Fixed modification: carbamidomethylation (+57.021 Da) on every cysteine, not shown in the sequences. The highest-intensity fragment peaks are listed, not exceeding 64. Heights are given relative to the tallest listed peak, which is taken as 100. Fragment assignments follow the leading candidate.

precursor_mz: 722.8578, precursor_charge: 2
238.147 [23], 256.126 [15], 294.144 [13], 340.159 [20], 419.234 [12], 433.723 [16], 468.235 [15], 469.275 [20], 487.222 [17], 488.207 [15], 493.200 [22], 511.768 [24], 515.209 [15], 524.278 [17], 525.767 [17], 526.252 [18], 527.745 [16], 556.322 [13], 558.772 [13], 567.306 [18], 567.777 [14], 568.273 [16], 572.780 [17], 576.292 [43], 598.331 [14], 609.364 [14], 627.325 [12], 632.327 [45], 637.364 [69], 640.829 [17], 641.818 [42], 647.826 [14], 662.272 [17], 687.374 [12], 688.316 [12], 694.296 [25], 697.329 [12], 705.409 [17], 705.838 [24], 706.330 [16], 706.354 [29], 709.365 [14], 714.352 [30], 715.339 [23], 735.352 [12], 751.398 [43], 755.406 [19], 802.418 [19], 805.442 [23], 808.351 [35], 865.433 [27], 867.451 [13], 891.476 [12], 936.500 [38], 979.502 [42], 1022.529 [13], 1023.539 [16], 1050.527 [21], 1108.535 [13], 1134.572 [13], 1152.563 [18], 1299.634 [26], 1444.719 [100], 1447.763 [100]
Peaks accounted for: 1444.719 (prec) | 637.364 (b6) | 751.398 (b7) | 576.292 (b11++) | 936.500 (b9) | 808.351 (y7) | 714.352 (prec-NH3++) | 865.433 (b8) | 1050.527 (b10) | 340.159 (b3) | 525.767 (b10++) | 640.829 (b12-H2O++) | 524.278 (b5) | 568.273 (b11-NH3++ isotope) | 1023.539 (a10 isotope) | 609.364 (a6) | 567.777 (b11-NH3++) | 1022.529 (a10) | 294.144 (y2)
Ranked matches:
1. THTIAINNANTFQ (very strong)
Molecular formula: C62H97N19O21 | Precursor error: -6.6 ppm | Share of listed intensity explained: 38% | Measured neutral mass: 1443.701 Da | Termini: one end was not made by the enzyme | Order not fixed by the main ion series: T1-T3, I4-A5, F12-Q13

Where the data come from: The digesting enzyme was trypsin. The fragmentation method was CID, and the measurements were made on timsTOF Pro.